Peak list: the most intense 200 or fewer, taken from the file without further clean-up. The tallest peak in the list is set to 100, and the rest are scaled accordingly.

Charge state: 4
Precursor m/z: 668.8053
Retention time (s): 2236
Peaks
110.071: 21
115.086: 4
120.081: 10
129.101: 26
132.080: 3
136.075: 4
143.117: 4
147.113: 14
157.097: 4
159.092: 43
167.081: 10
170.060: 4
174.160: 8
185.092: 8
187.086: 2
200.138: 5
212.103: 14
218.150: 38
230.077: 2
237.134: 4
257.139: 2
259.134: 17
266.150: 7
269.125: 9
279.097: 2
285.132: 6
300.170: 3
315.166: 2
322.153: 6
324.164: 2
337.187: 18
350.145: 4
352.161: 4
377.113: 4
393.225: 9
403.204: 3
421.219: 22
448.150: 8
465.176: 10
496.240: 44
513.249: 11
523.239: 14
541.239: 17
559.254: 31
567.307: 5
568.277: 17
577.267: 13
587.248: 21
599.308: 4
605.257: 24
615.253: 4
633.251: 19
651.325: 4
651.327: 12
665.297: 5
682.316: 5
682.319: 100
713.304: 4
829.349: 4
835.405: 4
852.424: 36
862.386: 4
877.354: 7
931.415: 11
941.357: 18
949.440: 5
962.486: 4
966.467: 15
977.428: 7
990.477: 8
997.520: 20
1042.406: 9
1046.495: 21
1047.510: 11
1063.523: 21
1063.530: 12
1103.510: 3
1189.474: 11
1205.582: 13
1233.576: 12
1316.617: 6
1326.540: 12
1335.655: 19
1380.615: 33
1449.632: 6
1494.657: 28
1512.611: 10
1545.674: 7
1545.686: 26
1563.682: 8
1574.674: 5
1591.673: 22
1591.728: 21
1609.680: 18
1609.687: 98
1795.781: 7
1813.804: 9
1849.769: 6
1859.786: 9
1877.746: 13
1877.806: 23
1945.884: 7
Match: PSVHFTPSHGWM[Oxidation]NDPNGLWYDAK
Match confidence: probable
Modifications: oxidation on M12; Theoretical neutral mass: 2671.1914 Da; Precursor error: +0.3 ppm; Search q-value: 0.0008; Stretches of unproven order: P1-S2, V3-H4, F5-H9, G10-W11, Y20-D21
Ions assigned:
147.113,y1
218.150,y2
496.240,y4
682.319,y5
852.424,y7
966.467,y8
1063.523,y9
185.092,b2
421.219,b4
990.477,b9
1233.576,b11
1380.615,b12
1494.657,b13
1609.687,b14
1877.806,b17
129.101,y1-H2O
200.138,y2-H2O
315.166,y3-H2O
665.297,y5-NH3
949.440,y8-NH3
1046.495,y9-NH3
167.081,b2-H2O
266.150,b3-H2O
651.325,b6-H2O
835.405,b8-H2O
1316.617,b12-CH4SO
1545.686,b14-CH4SO
1591.673,b14-H2O
1813.804,b17-CH4SO
1859.786,b17-H2O
157.097,a2
393.225,a4
962.486,a9
1205.582,a11
212.103,internal PN
230.077,internal ND
237.134,internal VH
269.125,internal PNG
279.097,internal YD
300.170,internal LW
322.153,internal PSH
324.164,internal SVH
377.113,internal M[Oxidation]ND
465.176,internal WYD
110.071,imm H
120.081,imm F
136.075,imm Y
159.092,imm W

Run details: Protease for the digest: trypsin.